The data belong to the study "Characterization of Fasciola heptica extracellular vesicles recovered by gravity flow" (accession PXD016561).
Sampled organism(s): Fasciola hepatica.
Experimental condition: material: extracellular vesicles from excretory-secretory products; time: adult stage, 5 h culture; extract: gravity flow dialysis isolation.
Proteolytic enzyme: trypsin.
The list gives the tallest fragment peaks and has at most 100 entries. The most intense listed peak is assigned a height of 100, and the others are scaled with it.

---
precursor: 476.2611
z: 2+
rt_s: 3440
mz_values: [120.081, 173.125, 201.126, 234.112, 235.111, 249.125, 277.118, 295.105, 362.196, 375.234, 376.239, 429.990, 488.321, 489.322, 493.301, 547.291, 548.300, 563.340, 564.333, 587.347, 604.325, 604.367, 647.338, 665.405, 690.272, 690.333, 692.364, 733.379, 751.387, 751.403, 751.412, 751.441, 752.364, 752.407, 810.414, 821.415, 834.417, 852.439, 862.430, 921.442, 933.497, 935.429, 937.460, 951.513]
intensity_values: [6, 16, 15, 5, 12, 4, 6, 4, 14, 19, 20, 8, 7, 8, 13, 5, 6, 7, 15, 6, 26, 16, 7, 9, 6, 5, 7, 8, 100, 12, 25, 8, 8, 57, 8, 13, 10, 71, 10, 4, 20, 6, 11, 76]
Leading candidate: VTFEIGGTK, firm
Chemical formula: C43H70N10O14 | Explained intensity: 37% | Cleavages seen: 5 of 8 | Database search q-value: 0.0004 | Source protein: Otoferlin (D915_003628, A0A4E0S279) | Order taken from the database: E4-I5, G7-K9
Fragment matches:
- 120.08: immonium F
- 173.13: a2+
- 201.13: b2+
- 362.20: y4+
- 604.33: y6+
- 647.34: b6+
- 733.38: y7-H2O+
- 751.40: y7+
- 834.42: y8-H2O+
- 852.44: y8+
- 951.51: parent+